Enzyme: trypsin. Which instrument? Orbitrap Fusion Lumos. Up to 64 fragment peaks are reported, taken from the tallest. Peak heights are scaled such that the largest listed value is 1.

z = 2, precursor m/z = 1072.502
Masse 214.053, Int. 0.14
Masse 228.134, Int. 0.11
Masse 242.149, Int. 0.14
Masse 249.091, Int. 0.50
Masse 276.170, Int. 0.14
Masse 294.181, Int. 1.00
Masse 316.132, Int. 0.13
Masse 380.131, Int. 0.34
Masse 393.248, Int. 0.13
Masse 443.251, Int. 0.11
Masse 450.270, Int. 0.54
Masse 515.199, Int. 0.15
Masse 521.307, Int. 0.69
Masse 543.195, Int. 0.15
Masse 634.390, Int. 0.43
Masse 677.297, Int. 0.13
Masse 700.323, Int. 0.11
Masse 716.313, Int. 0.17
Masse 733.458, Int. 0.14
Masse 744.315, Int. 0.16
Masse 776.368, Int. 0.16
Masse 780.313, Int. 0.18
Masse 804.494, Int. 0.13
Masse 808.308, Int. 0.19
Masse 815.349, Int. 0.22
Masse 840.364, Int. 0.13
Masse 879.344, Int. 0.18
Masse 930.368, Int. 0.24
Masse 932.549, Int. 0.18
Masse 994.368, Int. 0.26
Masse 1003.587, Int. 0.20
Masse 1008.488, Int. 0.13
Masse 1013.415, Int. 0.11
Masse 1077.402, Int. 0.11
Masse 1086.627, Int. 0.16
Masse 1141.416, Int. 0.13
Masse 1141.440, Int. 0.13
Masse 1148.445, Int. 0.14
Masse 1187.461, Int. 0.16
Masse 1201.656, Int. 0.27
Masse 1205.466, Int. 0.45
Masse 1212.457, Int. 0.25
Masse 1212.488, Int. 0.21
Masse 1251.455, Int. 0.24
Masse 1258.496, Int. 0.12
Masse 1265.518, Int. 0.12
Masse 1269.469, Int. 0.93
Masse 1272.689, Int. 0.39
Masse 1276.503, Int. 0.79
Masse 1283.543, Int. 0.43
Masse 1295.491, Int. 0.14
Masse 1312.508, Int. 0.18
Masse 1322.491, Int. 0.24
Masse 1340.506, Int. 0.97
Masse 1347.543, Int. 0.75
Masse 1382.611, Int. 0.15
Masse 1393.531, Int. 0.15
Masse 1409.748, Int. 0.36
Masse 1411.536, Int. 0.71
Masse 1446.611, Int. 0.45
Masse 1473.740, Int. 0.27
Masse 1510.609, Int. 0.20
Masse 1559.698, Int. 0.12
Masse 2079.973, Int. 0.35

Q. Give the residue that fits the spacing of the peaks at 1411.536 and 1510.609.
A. With a residue mass of 99.068, valine (V) matches the gap of 99.073.

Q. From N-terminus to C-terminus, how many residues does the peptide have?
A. A total of 20 residues.

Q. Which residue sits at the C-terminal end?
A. The residue is lysine (K).

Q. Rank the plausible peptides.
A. {"TM(ox)MYQHADM(ox)AGAAVIAGVFK": "95%"}

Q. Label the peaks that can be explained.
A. {"y2": 294.18, "y3": 393.25, "y4": 450.27, "y5": 521.31, "y6": 634.39, "y7": 733.46, "y8": 804.49, "y10": 932.55, "y11": 1003.59, "y15": 1473.74, "b2": 249.09, "b3": 380.13, "b4": 543.20, "b6": 808.31, "b7": 879.34, "b8": 994.37, "b9": 1141.42, "b10": 1212.46, "b11": 1269.47, "b12": 1340.51, "b13": 1411.54, "b14": 1510.61, "y2-H2O": 276.17, "y12-CH4SO": 1086.63, "y13-CH4SO": 1201.66, "y14-CH4SO": 1272.69, "y15-CH4SO": 1409.75, "b3-CH4SO": 316.13, "b6-CH4SO": 744.32, "b7-CH4SO": 815.35, "b10-CH4SO": 1148.45, "b11-CH4SO": 1205.47, "b11-H2O": 1251.46, "b12-CH4SO": 1276.50, "b12-H2O": 1322.49, "b13-CH4SO": 1347.54, "b13-H2O": 1393.53, "b14-CH4SO": 1446.61, "b15-CH4SO": 1559.70, "a4": 515.20, "a6": 780.31, "a12": 1312.51, "internal AGV": 228.13, "internal AAV": 242.15}